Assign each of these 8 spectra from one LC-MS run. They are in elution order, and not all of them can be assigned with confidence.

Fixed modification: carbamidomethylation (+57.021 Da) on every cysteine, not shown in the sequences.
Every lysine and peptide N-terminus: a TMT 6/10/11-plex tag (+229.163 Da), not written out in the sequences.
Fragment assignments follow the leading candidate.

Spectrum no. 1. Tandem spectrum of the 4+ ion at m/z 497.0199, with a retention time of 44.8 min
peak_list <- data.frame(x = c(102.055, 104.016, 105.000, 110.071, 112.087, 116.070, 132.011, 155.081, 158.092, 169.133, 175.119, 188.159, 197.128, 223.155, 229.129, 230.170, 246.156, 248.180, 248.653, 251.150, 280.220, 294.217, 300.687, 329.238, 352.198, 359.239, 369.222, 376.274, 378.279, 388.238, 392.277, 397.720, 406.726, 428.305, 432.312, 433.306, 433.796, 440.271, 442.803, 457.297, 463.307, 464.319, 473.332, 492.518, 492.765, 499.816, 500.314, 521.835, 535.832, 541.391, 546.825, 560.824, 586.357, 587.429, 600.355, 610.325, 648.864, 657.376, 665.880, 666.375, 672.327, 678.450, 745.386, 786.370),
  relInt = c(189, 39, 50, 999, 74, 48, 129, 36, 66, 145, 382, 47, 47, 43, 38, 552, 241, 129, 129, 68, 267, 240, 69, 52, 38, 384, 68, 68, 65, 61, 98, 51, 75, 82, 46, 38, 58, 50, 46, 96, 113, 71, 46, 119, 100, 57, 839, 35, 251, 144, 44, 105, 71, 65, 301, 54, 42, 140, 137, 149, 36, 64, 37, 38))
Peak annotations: 175.12 = y1 +R, 246.16 = y2 +A, 359.24 = y3 +L, 672.33 = y5 +CH[+15.9949], 786.37 = y6 +N, 587.43 = b1 +K, 294.22 = b1++, 392.28 = b3++ +PV, 442.80 = b4++ +T, 500.31 = b5++ +D, 535.83 = b6++ +A, 600.36 = b7++ +E, 657.38 = b8++ +N, 158.09 = y1-NH3, 229.13 = y2-NH3, 433.80 = b4-H2O++, 648.86 = b8-NH3++, 492.52 = precursor-H2O++++, 492.77 = precursor-NH3++++, 169.13 = PV-CO internal, 197.13 = PV internal, 102.06 = E immonium, 110.07 = H immonium, 112.09 = R-NH3 immonium, 230.17 = intact tag
Proposed peptide: KPVTDAENCH[+15.9949]LAR [likely, 75%]

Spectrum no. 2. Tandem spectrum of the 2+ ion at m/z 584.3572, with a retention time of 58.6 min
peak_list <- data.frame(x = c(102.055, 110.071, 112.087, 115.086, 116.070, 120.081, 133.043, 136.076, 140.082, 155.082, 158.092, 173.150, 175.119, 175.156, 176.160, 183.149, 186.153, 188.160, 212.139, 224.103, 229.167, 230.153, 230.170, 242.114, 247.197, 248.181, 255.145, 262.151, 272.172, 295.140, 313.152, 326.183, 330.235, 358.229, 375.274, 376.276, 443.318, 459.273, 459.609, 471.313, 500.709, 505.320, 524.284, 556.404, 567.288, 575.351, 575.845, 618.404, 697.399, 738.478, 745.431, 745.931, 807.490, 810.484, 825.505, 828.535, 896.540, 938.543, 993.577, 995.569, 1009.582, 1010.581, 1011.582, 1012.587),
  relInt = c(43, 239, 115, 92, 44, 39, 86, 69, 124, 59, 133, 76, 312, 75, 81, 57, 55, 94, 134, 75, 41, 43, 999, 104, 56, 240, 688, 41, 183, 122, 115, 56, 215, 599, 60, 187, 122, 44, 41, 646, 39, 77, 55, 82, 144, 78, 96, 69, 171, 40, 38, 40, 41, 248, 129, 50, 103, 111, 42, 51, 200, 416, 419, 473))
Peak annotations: 175.12 = y1 +R, 272.17 = y2 +P, 697.40 = y7, 810.48 = y8 +L, 358.23 = b1 +Q, 471.31 = b2 +L, 738.48 = b5 +IPG, 825.51 = b6 +S, 896.54 = b7 +A, 158.09 = y1-NH3, 255.15 = y2-NH3, 326.18 = y3-NH3, 567.29 = y6-NH3, 807.49 = b6-H2O, 330.24 = a1, 443.32 = a2, 556.40 = a3, 575.35 = precursor-H2O++, 575.85 = precursor-NH3++, 155.08 = PG internal, 224.10 = PGS-H2O internal, 242.11 = PGS internal, 313.15 = PGSA internal, 112.09 = R-NH3 immonium, 230.17 = intact tag
Proposed peptide: QLIPGSAPR [confident, 99%]
Modified residues: only the fixed ones; Intensity explained: 57%; Cleavage: one end was not made by the enzyme

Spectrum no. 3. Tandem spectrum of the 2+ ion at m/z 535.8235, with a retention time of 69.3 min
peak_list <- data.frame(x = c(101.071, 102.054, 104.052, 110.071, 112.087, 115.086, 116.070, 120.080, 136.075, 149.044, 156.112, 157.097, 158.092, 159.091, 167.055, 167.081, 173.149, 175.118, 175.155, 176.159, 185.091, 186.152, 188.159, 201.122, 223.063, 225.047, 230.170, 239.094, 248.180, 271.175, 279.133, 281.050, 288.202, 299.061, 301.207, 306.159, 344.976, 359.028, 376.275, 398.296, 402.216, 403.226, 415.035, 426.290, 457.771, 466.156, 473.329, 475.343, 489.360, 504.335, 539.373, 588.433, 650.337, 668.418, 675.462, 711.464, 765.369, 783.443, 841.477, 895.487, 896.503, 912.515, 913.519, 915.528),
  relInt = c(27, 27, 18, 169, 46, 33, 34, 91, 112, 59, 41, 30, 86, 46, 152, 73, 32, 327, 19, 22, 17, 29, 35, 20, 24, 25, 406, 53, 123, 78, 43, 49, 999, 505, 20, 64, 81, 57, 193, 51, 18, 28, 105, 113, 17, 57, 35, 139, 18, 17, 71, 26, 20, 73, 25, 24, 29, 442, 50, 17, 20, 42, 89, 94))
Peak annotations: 175.12 = y1 +R, 288.20 = y2 +L, 403.23 = y3 +D, 426.29 = b2 +PV, 539.37 = b3 +L, 668.42 = b4 +E, 783.44 = b5 +D, 158.09 = y1-NH3, 271.18 = y2-NH3, 398.30 = a2, 102.05 = E immonium, 112.09 = R-NH3 immonium, 230.17 = intact tag
Proposed peptide: PVLEDLR [probable, 95%]
Modified residues: only the fixed ones; Intensity explained: 47%; Protein: Apolipoprotein A-I (APOA1, P15497)

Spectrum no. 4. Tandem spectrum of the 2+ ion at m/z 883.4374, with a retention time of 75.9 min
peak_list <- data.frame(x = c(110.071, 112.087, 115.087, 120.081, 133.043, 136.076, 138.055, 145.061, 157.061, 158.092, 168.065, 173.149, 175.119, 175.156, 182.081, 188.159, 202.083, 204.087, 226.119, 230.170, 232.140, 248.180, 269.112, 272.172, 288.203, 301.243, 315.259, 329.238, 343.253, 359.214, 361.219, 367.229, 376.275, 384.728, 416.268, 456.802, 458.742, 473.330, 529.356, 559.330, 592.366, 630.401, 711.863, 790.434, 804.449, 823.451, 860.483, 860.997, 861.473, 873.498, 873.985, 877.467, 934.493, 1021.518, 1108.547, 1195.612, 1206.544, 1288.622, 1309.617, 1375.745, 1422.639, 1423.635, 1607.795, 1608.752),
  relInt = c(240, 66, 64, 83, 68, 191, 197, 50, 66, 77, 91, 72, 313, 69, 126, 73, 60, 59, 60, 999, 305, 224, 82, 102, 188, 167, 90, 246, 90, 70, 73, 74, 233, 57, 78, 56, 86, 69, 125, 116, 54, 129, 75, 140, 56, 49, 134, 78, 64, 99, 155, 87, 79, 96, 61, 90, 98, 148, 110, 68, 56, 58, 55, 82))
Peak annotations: 175.12 = y1 +R, 232.14 = y2 +G, 1206.54 = y12, 343.25 = b1 +I, 559.33 = b3 +TD, 158.09 = y1-NH3, 315.26 = a1, 112.09 = R-NH3 immonium, 230.17 = intact tag
Proposed peptide: ITDATAGLMGEEDGR picked at isotope +1 [likely, 70%]

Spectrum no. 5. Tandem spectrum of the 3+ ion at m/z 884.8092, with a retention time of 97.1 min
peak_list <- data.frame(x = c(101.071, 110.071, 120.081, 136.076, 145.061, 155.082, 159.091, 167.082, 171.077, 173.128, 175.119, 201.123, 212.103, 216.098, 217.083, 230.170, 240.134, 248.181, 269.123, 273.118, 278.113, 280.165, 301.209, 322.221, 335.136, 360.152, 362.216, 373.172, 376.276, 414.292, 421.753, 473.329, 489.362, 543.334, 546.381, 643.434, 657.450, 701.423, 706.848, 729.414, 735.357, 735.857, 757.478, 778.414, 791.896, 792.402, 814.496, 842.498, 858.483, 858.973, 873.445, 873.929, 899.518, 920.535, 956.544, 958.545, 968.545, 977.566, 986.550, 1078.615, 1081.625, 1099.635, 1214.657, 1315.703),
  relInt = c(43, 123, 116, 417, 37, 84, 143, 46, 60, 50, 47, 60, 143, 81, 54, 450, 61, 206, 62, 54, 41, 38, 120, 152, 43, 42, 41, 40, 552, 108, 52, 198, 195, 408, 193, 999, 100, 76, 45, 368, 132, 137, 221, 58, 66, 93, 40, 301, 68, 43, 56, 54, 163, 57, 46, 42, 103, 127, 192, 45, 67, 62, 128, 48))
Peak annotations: 376.28 = y1 +K, 489.36 = y2 +L, 657.45 = y4 +PA, 301.21 = b1 +A, 414.29 = b2 +L, 543.33 = b3 +E, 729.41 = b4 +W, 1214.66 = b9, 701.42 = a4, 136.08 = Y immonium, 159.09 = W immonium, 230.17 = intact tag
Proposed peptide: ALEWVGEISGGGDTDYNPALK picked at isotope +2 [likely, 70%]

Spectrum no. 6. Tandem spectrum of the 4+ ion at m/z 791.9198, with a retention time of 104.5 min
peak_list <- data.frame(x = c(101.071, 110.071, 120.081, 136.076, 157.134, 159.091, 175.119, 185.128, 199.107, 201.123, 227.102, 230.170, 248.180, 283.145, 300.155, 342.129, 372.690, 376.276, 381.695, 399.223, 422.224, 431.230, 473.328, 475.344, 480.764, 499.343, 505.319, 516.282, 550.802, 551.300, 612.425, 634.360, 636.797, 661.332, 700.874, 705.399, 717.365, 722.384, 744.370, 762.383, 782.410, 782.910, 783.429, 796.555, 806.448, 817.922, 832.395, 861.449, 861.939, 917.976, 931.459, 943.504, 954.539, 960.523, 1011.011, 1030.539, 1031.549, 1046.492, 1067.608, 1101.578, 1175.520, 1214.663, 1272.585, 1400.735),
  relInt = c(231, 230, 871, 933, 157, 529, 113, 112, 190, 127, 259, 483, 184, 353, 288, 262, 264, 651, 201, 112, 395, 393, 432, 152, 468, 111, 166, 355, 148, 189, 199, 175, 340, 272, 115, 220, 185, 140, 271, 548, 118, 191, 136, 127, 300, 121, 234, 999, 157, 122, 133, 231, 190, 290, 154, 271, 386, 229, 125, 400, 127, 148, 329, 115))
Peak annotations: 376.28 = y1 +K, 505.32 = y2 +E, 634.36 = y3 +E, 705.40 = y4 +A, 806.45 = y5 +T, 943.50 = y6 +H, 1030.54 = y7 +S, 1101.58 = y8 +A, 551.30 = y8++, 1214.66 = y9 +I, 1400.74 = y10 +W, 700.87 = y10++, 782.41 = y11++ +Y, 817.92 = y12++ +A, 917.98 = y14++ +LS, 1011.01 = y16++ +DA, 661.33 = b4, 762.38 = b5 +T, 861.45 = b6 +V, 960.52 = b7 +V, 1031.55 = b8 +A, 744.37 = b5-H2O, 157.13 = AL-CO internal, 185.13 = AL internal, 201.12 = TV internal, 300.16 = ALD internal, 399.22 = VALD internal, 101.07 = Q immonium, 110.07 = H immonium, 136.08 = Y immonium, 159.09 = W immonium, 230.17 = intact tag, 782.91 = y11++ isotope
Proposed peptide: STQDTVVALDALSAYWIASHTAEEK [likely, 75%]

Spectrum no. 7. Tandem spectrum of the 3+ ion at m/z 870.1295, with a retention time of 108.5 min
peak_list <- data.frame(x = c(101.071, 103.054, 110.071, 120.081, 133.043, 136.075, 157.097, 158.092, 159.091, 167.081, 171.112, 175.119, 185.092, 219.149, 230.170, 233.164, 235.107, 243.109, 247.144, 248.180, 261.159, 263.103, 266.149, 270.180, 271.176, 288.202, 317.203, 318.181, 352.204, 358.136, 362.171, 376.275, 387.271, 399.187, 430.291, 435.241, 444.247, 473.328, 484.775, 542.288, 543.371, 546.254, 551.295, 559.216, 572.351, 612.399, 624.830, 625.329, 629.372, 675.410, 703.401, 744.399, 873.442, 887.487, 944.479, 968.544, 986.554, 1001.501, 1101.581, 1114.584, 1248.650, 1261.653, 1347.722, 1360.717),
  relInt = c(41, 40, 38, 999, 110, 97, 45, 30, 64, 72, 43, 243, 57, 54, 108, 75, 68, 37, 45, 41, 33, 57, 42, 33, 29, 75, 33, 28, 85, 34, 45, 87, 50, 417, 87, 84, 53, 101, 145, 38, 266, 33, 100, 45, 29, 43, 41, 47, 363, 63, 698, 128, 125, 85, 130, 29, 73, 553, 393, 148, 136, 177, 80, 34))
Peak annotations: 175.12 = y1 +R, 288.20 = y2 +L, 387.27 = y3 +V, 572.35 = y5 +GQ, 629.37 = y6 +G, 744.40 = y7 +D, 873.44 = y8 +E, 944.48 = y9 +A, 1001.50 = y10 +G, 1114.58 = y11 +L, 1261.65 = y12 +F, 1360.72 = y13 +V, 317.20 = b1 +S, 430.29 = b2 +L, 543.37 = b3 +L, 703.40 = b4 +C, 887.49 = b6 +PS, 986.55 = b7 +V, 1101.58 = b8 +D, 1248.65 = b9 +F, 1347.72 = b10 +V, 158.09 = y1-NH3, 271.18 = y2-NH3, 968.54 = b7-H2O, 675.41 = a4, 157.10 = PS-CO internal, 167.08 = PS-H2O internal, 171.11 = LG internal, 185.09 = PS internal, 219.15 = FV-CO internal, 233.16 = FL-CO internal, 235.11 = DF-CO internal, 243.11 = GGQ internal, 247.14 = FV internal, 261.16 = FL internal, 263.10 = DF internal, 318.18 = FLG internal, 358.14 = DGGQ internal, 362.17 = VDF internal, 399.19 = PSVD internal, 546.25 = PSVDF internal, 101.07 = Q immonium, 120.08 = F immonium, 133.04 = C(cam) immonium, 230.17 = intact tag
Proposed peptide: SLLCPSVDFVFLGAEDGGQVLR [confident, 99%]
Modified residues: only the fixed ones; Intensity explained: 84%; Protein: Alpha-2-macroglobulin (A2M, Q7SIH1); Cleavage: one end was not made by the enzyme

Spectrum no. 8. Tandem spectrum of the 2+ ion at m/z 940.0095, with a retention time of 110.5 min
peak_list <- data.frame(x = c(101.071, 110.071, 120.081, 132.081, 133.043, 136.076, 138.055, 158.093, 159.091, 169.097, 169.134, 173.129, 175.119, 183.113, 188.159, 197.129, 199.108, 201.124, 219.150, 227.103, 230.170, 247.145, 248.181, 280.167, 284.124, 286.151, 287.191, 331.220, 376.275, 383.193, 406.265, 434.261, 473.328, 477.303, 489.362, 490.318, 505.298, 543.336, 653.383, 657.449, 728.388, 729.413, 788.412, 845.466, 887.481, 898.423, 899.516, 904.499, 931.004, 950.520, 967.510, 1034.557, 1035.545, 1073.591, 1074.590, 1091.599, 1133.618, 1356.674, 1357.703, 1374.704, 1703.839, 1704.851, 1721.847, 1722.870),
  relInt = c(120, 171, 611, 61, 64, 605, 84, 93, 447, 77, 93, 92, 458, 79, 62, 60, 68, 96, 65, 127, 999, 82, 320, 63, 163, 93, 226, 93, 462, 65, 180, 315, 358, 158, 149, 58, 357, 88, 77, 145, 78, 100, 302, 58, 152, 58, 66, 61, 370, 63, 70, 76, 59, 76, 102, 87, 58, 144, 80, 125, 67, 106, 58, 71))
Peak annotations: 175.12 = y1 +R, 845.47 = y6, 1091.60 = y8 +VF, 1374.70 = y11 +PAD, 287.19 = b1 +G, 434.26 = b2 +F, 505.30 = b3 +A, 788.41 = b6 +PAD, 887.48 = b7 +V, 1034.56 = b8 +F, 1133.62 = b9 +V, 158.09 = y1-NH3, 286.15 = y2-NH3, 1357.70 = y11-NH3, 406.27 = a2, 477.30 = a3, 931.00 = precursor-H2O++, 169.10 = AP internal, 219.15 = VF-CO internal, 247.15 = VF internal, 284.12 = PAD internal, 383.19 = PADV internal, 101.07 = Q immonium, 120.08 = F immonium, 159.09 = W immonium, 230.17 = intact tag
Proposed peptide: GFAPADVFVQW[+15.9949]LQR [likely, 70%]

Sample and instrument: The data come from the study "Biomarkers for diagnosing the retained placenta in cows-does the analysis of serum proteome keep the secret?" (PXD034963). This one is from Bos taurus. Recorded for this sample: material: serum; time: 12-24 h after calving; mixed groups: retained placenta and physiologic puerperium samples plus pooled internal standard. Proteolysis was carried out with trypsin. Acquired on Q Exactive.